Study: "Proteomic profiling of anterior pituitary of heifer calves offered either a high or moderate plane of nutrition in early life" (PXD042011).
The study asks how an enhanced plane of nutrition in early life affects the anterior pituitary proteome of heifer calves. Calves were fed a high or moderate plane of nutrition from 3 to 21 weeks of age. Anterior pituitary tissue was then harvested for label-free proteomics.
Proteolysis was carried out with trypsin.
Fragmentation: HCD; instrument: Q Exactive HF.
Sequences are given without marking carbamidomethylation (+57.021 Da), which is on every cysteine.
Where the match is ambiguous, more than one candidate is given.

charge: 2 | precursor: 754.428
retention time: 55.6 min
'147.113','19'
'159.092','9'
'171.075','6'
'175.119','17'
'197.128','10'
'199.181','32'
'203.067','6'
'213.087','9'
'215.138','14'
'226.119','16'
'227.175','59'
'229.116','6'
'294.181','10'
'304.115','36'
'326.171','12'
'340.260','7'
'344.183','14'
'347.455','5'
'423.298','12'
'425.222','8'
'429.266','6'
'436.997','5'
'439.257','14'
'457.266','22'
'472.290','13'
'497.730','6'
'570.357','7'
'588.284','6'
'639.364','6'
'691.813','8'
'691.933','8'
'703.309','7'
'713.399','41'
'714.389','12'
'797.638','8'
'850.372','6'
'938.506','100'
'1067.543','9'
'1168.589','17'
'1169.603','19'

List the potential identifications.
LLITEPQPGSPLSR [0.99]

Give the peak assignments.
[(175.119, "y1"), (197.128, "internal IT-H2O"), (199.181, "a2"), (215.138, "internal IT"), (226.119, "internal PQ"), (227.175, "b2"), (326.171, "internal ITE-H2O"), (340.260, "b3"), (344.183, "internal ITE"), (423.298, "b4-H2O"), (457.266, "internal LITE"), (472.290, "y4"), (570.357, "b5"), (713.399, "y7"), (938.506, "y9"), (1067.543, "y10"), (1168.589, "y11")]

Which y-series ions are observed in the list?
y1, y4, y7, y9, y10 and y11.

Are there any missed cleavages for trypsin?
Missed sites: 0.

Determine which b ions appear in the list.
b2, b3 and b5.